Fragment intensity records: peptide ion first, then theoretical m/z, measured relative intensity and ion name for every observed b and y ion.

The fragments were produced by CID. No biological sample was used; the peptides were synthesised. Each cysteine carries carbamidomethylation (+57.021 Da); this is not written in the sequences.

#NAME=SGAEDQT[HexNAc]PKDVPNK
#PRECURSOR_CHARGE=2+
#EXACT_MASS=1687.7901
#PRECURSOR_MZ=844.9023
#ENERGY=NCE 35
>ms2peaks
m/z: 261.16 Int.: 4 [y2]; m/z: 345.14 Int.: 4 [b4]; m/z: 358.21 Int.: 69 [y3]; m/z: 457.28 Int.: 100 [y4]; m/z: 460.17 Int.: 27 [b5]
m/z: 551.29 Int.: 2 [y8^2+]; m/z: 572.30 Int.: 11 [y5]; m/z: 588.23 Int.: 4 [b6]; m/z: 615.32 Int.: 10 [y9^2+]; m/z: 672.84 Int.: 14 [y10^2+]
m/z: 700.40 Int.: 3 [y6]; m/z: 714.83 Int.: 25 [b12^2+]; m/z: 737.36 Int.: 6 [y11^2+]; m/z: 771.85 Int.: 1 [b13^2+]; m/z: 772.88 Int.: 3 [y12^2+]
m/z: 797.45 Int.: 56 [y7]; m/z: 801.39 Int.: 3 [y13^2+]; m/z: 892.35 Int.: 3 [b7]; m/z: 1101.58 Int.: 8 [y8]; m/z: 1117.50 Int.: 2 [b9]
m/z: 1229.64 Int.: 19 [y9]; m/z: 1232.53 Int.: 53 [b10]; m/z: 1331.60 Int.: 38 [b11]

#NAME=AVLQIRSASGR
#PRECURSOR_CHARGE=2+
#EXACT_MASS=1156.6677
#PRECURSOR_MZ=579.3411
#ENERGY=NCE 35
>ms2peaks
m/z: 171.11 Int.: 8 [b2]; m/z: 175.12 Int.: 9 [y1]; m/z: 232.14 Int.: 6 [y2]; m/z: 239.12 Int.: 10 [y5^2+]; m/z: 284.20 Int.: 17 [b3]
m/z: 317.17 Int.: 2 [y6^2+]; m/z: 319.17 Int.: 14 [y3]; m/z: 341.22 Int.: 3 [b6^2+]; m/z: 373.72 Int.: 8 [y7^2+]; m/z: 384.74 Int.: 3 [b7^2+]
m/z: 390.21 Int.: 17 [y4]; m/z: 412.26 Int.: 16 [b4]; m/z: 420.26 Int.: 21 [b8^2+]; m/z: 437.75 Int.: 11 [y8^2+]; m/z: 477.24 Int.: 100 [y5]
m/z: 494.29 Int.: 31 [y9^2+]; m/z: 525.34 Int.: 8 [b5]; m/z: 543.82 Int.: 7 [y10^2+]; m/z: 633.34 Int.: 4 [y6]; m/z: 681.44 Int.: 27 [b6]
m/z: 746.43 Int.: 5 [y7]; m/z: 768.47 Int.: 7 [b7]; m/z: 839.51 Int.: 23 [b8]; m/z: 874.49 Int.: 4 [y8]; m/z: 926.54 Int.: 12 [b9]
m/z: 983.56 Int.: 38 [b10]; m/z: 987.57 Int.: 2 [y9]

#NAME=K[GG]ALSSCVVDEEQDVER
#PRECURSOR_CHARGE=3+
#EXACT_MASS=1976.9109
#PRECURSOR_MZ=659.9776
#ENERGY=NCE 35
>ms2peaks
m/z: 259.63 Int.: 2 [y4^2+]; m/z: 301.17 Int.: 4 [b5^2+]; m/z: 304.16 Int.: 39 [y2]; m/z: 314.18 Int.: 14 [b2]; m/z: 323.66 Int.: 5 [y5^2+]
m/z: 381.18 Int.: 6 [b6^2+]; m/z: 388.18 Int.: 8 [y6^2+]; m/z: 403.23 Int.: 21 [y3]; m/z: 427.27 Int.: 18 [b3]; m/z: 430.72 Int.: 36 [b7^2+]
m/z: 452.70 Int.: 10 [y7^2+]; m/z: 480.25 Int.: 74 [b8^2+]; m/z: 510.22 Int.: 34 [y8^2+]; m/z: 514.30 Int.: 12 [b4]; m/z: 518.26 Int.: 61 [y4]
m/z: 537.77 Int.: 63 [b9^2+]; m/z: 559.75 Int.: 49 [y9^2+]; m/z: 601.33 Int.: 13 [b5]; m/z: 602.29 Int.: 100 [b10^2+]; m/z: 609.29 Int.: 14 [y10^2+]
m/z: 646.32 Int.: 67 [y5]; m/z: 666.81 Int.: 14 [b11^2+]; m/z: 689.30 Int.: 11 [y11^2+]; m/z: 730.84 Int.: 63 [b12^2+]; m/z: 732.82 Int.: 13 [y12^2+]
m/z: 761.36 Int.: 25 [b6]; m/z: 775.36 Int.: 69 [y6]; m/z: 776.33 Int.: 16 [y13^2+]; m/z: 788.35 Int.: 43 [b13^2+]; m/z: 832.88 Int.: 16 [y14^2+]
m/z: 837.89 Int.: 69 [b14^2+]; m/z: 860.43 Int.: 81 [b7]; m/z: 868.39 Int.: 8 [y15^2+]; m/z: 902.41 Int.: 89 [b15^2+]; m/z: 904.40 Int.: 31 [y7]
m/z: 959.50 Int.: 43 [b8]; m/z: 1019.43 Int.: 84 [y8]; m/z: 1074.52 Int.: 14 [b9]; m/z: 1118.50 Int.: 23 [y9]; m/z: 1203.57 Int.: 5 [b10]
m/z: 1217.56 Int.: 2 [y10]; m/z: 1332.61 Int.: 3 [b11]

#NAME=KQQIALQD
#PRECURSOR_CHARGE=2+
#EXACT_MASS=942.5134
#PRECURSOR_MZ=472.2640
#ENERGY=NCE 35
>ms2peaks
m/z: 257.16 Int.: 3 [b2]; m/z: 262.10 Int.: 31 [y2]; m/z: 285.17 Int.: 3 [b5^2+]; m/z: 341.72 Int.: 38 [b6^2+]; m/z: 375.19 Int.: 27 [y3]
m/z: 385.22 Int.: 10 [b3]; m/z: 405.75 Int.: 100 [b7^2+]; m/z: 446.22 Int.: 29 [y4]; m/z: 498.30 Int.: 45 [b4]; m/z: 559.31 Int.: 10 [y5]
m/z: 569.34 Int.: 56 [b5]; m/z: 682.42 Int.: 73 [b6]; m/z: 687.37 Int.: 5 [y6]; m/z: 810.48 Int.: 11 [b7]; m/z: 815.43 Int.: 1 [y7]

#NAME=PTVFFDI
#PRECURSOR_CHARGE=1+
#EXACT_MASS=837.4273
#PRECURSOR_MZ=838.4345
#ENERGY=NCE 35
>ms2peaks
m/z: 247.13 Int.: 3 [y2]; m/z: 298.18 Int.: 5 [b3]; m/z: 394.20 Int.: 8 [y3]; m/z: 445.24 Int.: 24 [b4]; m/z: 541.27 Int.: 11 [y4]
m/z: 592.31 Int.: 33 [b5]; m/z: 640.33 Int.: 6 [y5]; m/z: 707.34 Int.: 100 [b6]

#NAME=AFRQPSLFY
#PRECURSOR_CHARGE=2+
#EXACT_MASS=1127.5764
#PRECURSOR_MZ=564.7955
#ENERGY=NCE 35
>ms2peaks
m/z: 182.08 Int.: 8 [y1]; m/z: 219.11 Int.: 2 [b2]; m/z: 329.15 Int.: 50 [y2]; m/z: 375.21 Int.: 6 [b3]; m/z: 400.72 Int.: 12 [b7^2+]
m/z: 442.23 Int.: 4 [y3]; m/z: 474.26 Int.: 100 [b8^2+]; m/z: 503.27 Int.: 15 [b4]; m/z: 529.27 Int.: 3 [y4]; m/z: 600.33 Int.: 2 [b5]
m/z: 626.32 Int.: 12 [y5]; m/z: 687.36 Int.: 9 [b6]; m/z: 754.38 Int.: 3 [y6]; m/z: 800.44 Int.: 87 [b7]; m/z: 910.48 Int.: 10 [y7]
m/z: 947.51 Int.: 25 [b8]

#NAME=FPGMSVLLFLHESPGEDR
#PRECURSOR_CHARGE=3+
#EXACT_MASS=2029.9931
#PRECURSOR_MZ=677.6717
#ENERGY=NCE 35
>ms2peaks
m/z: 245.13 Int.: 4 [b2]; m/z: 290.15 Int.: 6 [y2]; m/z: 302.15 Int.: 2 [b3]; m/z: 395.17 Int.: 1 [y7^2+]; m/z: 433.19 Int.: 2 [b4]
m/z: 463.70 Int.: 13 [y8^2+]; m/z: 476.21 Int.: 2 [y4]; m/z: 520.22 Int.: 6 [b5]; m/z: 573.26 Int.: 14 [y5]; m/z: 593.78 Int.: 7 [y10^2+]
m/z: 619.29 Int.: 1 [b6]; m/z: 621.84 Int.: 11 [b11^2+]; m/z: 650.32 Int.: 7 [y11^2+]; m/z: 660.29 Int.: 24 [y6]; m/z: 686.36 Int.: 2 [b12^2+]
m/z: 706.86 Int.: 10 [y12^2+]; m/z: 729.88 Int.: 8 [b13^2+]; m/z: 732.37 Int.: 2 [b7]; m/z: 756.40 Int.: 11 [y13^2+]; m/z: 789.34 Int.: 15 [y7]
m/z: 799.91 Int.: 42 [y14^2+]; m/z: 845.46 Int.: 6 [b8]; m/z: 865.43 Int.: 11 [y15^2+]; m/z: 871.43 Int.: 8 [b16^2+]; m/z: 893.94 Int.: 100 [y16^2+]
m/z: 926.40 Int.: 10 [y8]; m/z: 928.95 Int.: 8 [b17^2+]; m/z: 942.47 Int.: 23 [y17^2+]; m/z: 992.53 Int.: 4 [b9]; m/z: 1039.48 Int.: 1 [y9]
m/z: 1105.61 Int.: 5 [b10]; m/z: 1186.55 Int.: 2 [y10]

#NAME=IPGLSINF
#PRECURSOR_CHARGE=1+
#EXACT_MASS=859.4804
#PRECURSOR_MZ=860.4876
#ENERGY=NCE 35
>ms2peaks
m/z: 268.17 Int.: 15 [b3]; m/z: 280.13 Int.: 9 [y2]; m/z: 381.25 Int.: 11 [b4]; m/z: 393.21 Int.: 1 [y3]; m/z: 468.28 Int.: 47 [b5]
m/z: 480.25 Int.: 4 [y4]; m/z: 581.37 Int.: 46 [b6]; m/z: 650.35 Int.: 10 [y6]; m/z: 695.41 Int.: 77 [b7]; m/z: 747.40 Int.: 100 [y7]

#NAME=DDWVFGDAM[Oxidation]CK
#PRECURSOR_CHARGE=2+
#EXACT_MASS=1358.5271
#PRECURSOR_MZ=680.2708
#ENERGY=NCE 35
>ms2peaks
m/z: 307.14 Int.: 4 [y2]; m/z: 417.14 Int.: 35 [b3]; m/z: 454.18 Int.: 7 [y3]; m/z: 516.21 Int.: 48 [b4]; m/z: 525.22 Int.: 8 [y4]
m/z: 565.24 Int.: 16 [y9^2+]; m/z: 640.24 Int.: 9 [y5]; m/z: 663.28 Int.: 30 [b5]; m/z: 697.26 Int.: 55 [y6]; m/z: 720.30 Int.: 6 [b6]
m/z: 835.33 Int.: 4 [b7]; m/z: 844.33 Int.: 100 [y7]; m/z: 906.36 Int.: 6 [b8]; m/z: 943.40 Int.: 24 [y8]; m/z: 1053.40 Int.: 4 [b9]
m/z: 1213.43 Int.: 3 [b10]

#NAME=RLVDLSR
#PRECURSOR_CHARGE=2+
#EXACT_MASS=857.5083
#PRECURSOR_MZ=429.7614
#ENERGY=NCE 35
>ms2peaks
m/z: 175.12 Int.: 13 [y1]; m/z: 262.15 Int.: 2 [y2]; m/z: 270.19 Int.: 1 [b2]; m/z: 342.71 Int.: 1 [b6^2+]; m/z: 351.71 Int.: 7 [y6^2+]
m/z: 369.26 Int.: 4 [b3]; m/z: 375.24 Int.: 96 [y3]; m/z: 484.29 Int.: 100 [b4]; m/z: 490.26 Int.: 4 [y4]; m/z: 589.33 Int.: 7 [y5]
m/z: 597.37 Int.: 10 [b5]; m/z: 684.40 Int.: 14 [b6]; m/z: 702.41 Int.: 13 [y6]

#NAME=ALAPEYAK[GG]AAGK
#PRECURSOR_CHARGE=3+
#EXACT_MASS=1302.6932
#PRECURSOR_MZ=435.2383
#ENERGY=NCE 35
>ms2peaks
m/z: 185.13 Int.: 10 [b2]; m/z: 256.17 Int.: 3 [b3]; m/z: 346.21 Int.: 1 [y4]; m/z: 411.73 Int.: 2 [y7^2+]; m/z: 524.77 Int.: 31 [y9^2+]
m/z: 560.29 Int.: 100 [y10^2+]; m/z: 616.84 Int.: 2 [y11^2+]

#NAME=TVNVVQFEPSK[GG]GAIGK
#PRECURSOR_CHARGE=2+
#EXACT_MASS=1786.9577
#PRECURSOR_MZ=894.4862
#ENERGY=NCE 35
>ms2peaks
m/z: 315.17 Int.: 9 [b3]; m/z: 317.22 Int.: 5 [y3]; m/z: 388.26 Int.: 2 [y4]; m/z: 414.23 Int.: 18 [b4]; m/z: 445.28 Int.: 10 [y5]
m/z: 513.30 Int.: 10 [b5]; m/z: 574.31 Int.: 2 [y10^2+]; m/z: 638.34 Int.: 2 [y11^2+]; m/z: 641.36 Int.: 5 [b6]; m/z: 672.35 Int.: 4 [b11^2+]
m/z: 687.41 Int.: 5 [y6]; m/z: 687.87 Int.: 12 [y12^2+]; m/z: 736.38 Int.: 1 [b13^2+]; m/z: 737.41 Int.: 6 [y13^2+]; m/z: 774.45 Int.: 5 [y7]
m/z: 788.43 Int.: 13 [b7]; m/z: 794.43 Int.: 34 [y14^2+]; m/z: 821.43 Int.: 3 [b15^2+]; m/z: 843.96 Int.: 2 [y15^2+]; m/z: 871.50 Int.: 100 [y8]
m/z: 917.47 Int.: 12 [b8]; m/z: 1000.54 Int.: 54 [y9]; m/z: 1014.53 Int.: 3 [b9]; m/z: 1101.56 Int.: 3 [b10]; m/z: 1147.61 Int.: 62 [y10]
m/z: 1275.67 Int.: 54 [y11]; m/z: 1343.70 Int.: 5 [b11]; m/z: 1374.74 Int.: 38 [y12]; m/z: 1471.75 Int.: 3 [b13]; m/z: 1473.81 Int.: 3 [y13]
m/z: 1584.84 Int.: 13 [b14]; m/z: 1587.85 Int.: 1 [y14]; m/z: 1641.86 Int.: 2 [b15]

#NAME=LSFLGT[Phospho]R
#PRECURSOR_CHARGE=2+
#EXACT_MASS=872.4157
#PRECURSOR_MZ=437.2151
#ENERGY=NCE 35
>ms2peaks
m/z: 175.12 Int.: 4 [y1]; m/z: 201.12 Int.: 52 [b2]; m/z: 337.16 Int.: 36 [y5^2+]; m/z: 348.19 Int.: 25 [b3]; m/z: 356.13 Int.: 5 [y2]
m/z: 380.67 Int.: 10 [y6^2+]; m/z: 413.15 Int.: 71 [y3]; m/z: 461.28 Int.: 24 [b4]; m/z: 518.30 Int.: 8 [b5]; m/z: 526.24 Int.: 38 [y4]
m/z: 673.31 Int.: 100 [y5]; m/z: 760.34 Int.: 18 [y6]